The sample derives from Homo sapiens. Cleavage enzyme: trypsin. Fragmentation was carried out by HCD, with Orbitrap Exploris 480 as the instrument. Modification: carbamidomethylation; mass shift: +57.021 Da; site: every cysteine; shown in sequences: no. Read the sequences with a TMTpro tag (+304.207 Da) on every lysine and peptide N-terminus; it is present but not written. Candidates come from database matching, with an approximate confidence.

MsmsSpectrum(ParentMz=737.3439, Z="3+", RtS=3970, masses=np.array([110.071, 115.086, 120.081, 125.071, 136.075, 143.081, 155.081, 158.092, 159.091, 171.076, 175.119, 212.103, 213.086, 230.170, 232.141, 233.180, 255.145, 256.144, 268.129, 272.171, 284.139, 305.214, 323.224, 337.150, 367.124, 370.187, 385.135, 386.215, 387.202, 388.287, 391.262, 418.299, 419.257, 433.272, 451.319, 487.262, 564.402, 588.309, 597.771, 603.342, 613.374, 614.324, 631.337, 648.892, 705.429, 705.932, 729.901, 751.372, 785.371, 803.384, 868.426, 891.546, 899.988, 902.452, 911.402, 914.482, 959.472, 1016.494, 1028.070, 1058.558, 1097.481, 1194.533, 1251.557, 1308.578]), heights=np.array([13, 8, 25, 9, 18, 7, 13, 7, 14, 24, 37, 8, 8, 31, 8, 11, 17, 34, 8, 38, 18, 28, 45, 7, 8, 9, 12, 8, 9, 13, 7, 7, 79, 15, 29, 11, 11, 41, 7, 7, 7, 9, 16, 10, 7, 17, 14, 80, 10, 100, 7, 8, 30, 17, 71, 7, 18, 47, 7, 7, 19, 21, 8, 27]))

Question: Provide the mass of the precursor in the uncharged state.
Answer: 2209.010 Da, calculated as (m/z − 1.00728) × 3.

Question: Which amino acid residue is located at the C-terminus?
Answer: Arginine [R].

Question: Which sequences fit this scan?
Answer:
* NPDGDVGGPWCYTTNPR (0.99)

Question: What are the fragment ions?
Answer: 136.075 -> imm(Y), 155.081 -> internal-GP, 158.092 -> y1-NH3, 159.091 -> imm(W), 175.119 -> y1, 212.103 -> internal-NP, 213.086 -> internal-PD, 255.145 -> y2-NH3, 256.144 -> internal-PW-CO, 272.171 -> y2, 284.139 -> internal-PW, 305.214 -> whole tag, 385.135 -> internal-PDGD, 386.215 -> y3, 391.262 -> a1, 419.257 -> b1, 487.262 -> y4, 588.309 -> y5, 597.771 -> y9²⁺, 603.342 -> a3, 631.337 -> b3, 751.372 -> y6, 785.371 -> b5-H2O, 803.384 -> b5, 902.452 -> b6, 911.402 -> y7, 959.472 -> b7, 1016.494 -> b8, 1097.481 -> y8, 1194.533 -> y9, 1251.557 -> y10, 1308.578 -> y11

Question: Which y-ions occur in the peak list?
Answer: y1, y2, y3, y4, y5, y6, y7, y8, y9, y10 and y11.

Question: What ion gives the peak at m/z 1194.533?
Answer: Identity of m/z 1194.533: y9 - the last 9 residues (PWCYTTNPR), charge 1+.

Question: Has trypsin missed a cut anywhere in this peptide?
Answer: Missed cleavages: none.

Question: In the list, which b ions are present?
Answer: b1, b3, b5, b6, b7 and b8.